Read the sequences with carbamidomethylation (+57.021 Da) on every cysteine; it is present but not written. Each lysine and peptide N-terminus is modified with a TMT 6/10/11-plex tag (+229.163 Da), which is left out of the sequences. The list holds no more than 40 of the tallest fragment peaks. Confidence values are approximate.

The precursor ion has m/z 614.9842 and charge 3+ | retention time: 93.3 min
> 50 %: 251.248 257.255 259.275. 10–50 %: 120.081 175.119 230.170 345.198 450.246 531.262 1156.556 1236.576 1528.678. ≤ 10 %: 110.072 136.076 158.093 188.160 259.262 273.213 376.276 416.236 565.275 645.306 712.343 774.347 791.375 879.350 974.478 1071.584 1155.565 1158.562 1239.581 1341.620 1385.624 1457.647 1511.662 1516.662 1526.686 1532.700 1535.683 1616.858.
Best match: DADNEKFDFQR, 0.99
Calculated monoisotopic mass: 1841.9314 Da
Backbone bonds with an ion: 9 of 10
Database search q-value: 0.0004
Protein match: Rootletin (MGAL_10B030738, A0A8B6DTX0)
Protein positions: 995-1005
Species: Mytilus galloprovincialis
Order taken from the database: F9-Q10
Assignments: 175.12 y1; 450.25 y3; 565.28 y4; 712.34 y5; 345.20 b1; 416.24 b2; 531.26 b3; 645.31 b4; 774.35 b5; 158.09 y1-NH3; 120.08 immonium F; 230.17 tag ion

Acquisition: Sample organism: Mytilus galloprovincialis. Sample details: run type: fraction series; material: gills; mixed conditions: control, solvent control (acetone) and TDCPP 10 µg/L at 7 and 28 days; extract: high pH reversed-phase peptide fraction; fraction: fraction 3. Digestion of the proteins employed trypsin. The peptides were measured on LTQ Orbitrap Elite.